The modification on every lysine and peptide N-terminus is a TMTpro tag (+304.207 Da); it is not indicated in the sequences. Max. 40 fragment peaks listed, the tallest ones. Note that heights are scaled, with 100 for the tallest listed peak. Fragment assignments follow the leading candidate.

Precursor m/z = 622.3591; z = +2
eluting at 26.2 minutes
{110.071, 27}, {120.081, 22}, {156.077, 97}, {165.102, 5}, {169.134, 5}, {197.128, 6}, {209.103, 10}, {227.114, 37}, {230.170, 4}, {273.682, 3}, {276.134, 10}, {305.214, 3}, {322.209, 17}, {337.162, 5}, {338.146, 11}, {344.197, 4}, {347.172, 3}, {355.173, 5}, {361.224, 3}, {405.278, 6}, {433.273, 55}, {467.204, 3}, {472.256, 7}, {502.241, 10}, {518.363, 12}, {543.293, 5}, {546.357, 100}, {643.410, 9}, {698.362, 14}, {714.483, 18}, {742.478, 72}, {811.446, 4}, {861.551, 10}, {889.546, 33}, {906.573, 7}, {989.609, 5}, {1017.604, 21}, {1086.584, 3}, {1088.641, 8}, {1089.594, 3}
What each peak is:
156.077: y1 +H
227.114: y2 +A
355.173: y3 +Q
502.241: y4 +F
698.362: y6 +PV
811.446: y7 +L
433.273: b1 +Q
546.357: b2 +L
643.410: b3 +P
742.478: b4 +V
889.546: b5 +F
1017.604: b6 +Q
1088.641: b7 +A
209.103: y2-H2O
337.162: y3-H2O
338.146: y3-NH3
405.278: a1
518.363: a2
714.483: a4
861.551: a5
989.609: a6
169.134: internal PV-CO
197.128: internal PV
276.134: internal FQ
344.197: internal PVF
347.172: internal FQA
472.256: internal PVFQ
543.293: internal PVFQA
110.071: imm(H)
120.081: imm(F)
305.214: intact tag
Suggested sequence: QLPVFQAH
Estimated confidence: very strong
Modified residues: only the fixed ones | Chemical formula: C52[13C]7H91N13[15N]2O14 | Protein match: Reticulon-like protein 1 (RTN1, Q04947) | Location: 107-114 | Taxon: Saccharomyces cerevisiae | Measured neutral mass: 1242.704 Da | Peptide ends: one end was not made by the enzyme

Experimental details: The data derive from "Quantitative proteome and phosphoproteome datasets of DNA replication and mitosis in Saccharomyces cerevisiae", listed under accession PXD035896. The sample originates from Saccharomyces cerevisiae. Recorded for this sample: strain: W303; material: cells; genotype: wild type; medium: YEPD (yeast extract, peptone, glucose); method: TMT isobaric labelling. Digestion: trypsin. Fragmented by HCD.